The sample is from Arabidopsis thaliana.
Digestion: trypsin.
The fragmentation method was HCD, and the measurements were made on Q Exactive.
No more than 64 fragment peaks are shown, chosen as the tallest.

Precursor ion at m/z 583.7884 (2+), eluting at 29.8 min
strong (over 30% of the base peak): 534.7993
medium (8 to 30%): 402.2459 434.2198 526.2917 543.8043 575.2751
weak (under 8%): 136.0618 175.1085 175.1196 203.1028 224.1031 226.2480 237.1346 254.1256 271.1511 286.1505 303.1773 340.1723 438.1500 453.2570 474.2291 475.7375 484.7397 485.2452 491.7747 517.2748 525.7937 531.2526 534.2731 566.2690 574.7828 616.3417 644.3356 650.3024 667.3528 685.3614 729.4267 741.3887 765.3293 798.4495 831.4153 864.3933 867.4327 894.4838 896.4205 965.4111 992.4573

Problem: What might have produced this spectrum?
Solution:
* NRS(ph)LVDVQR (confidence 99%)

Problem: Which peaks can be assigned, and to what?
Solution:
y1 175.12
y2 303.18
y3 402.25
y4 517.27
y5 616.34
y6 729.43
y7 896.42
b2 271.15
b3 438.15
b5 650.30
b6 765.33
b7 864.39
b8 992.46
y2-NH3 286.15
y7-H3PO4 798.45
b2-NH3 254.13
b3-H3PO4 340.17
b4-H3PO4 453.26
b6-H3PO4 667.35
b8-H3PO4 894.48
parent-H3PO4++ 534.80
parent-H2O++ 574.78
parent-NH3++ 575.28

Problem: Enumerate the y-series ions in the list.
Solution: y1, y2, y3, y4, y5, y6 and y7.

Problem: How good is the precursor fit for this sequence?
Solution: The expected m/z is 583.7875, making the error +1.5 ppm.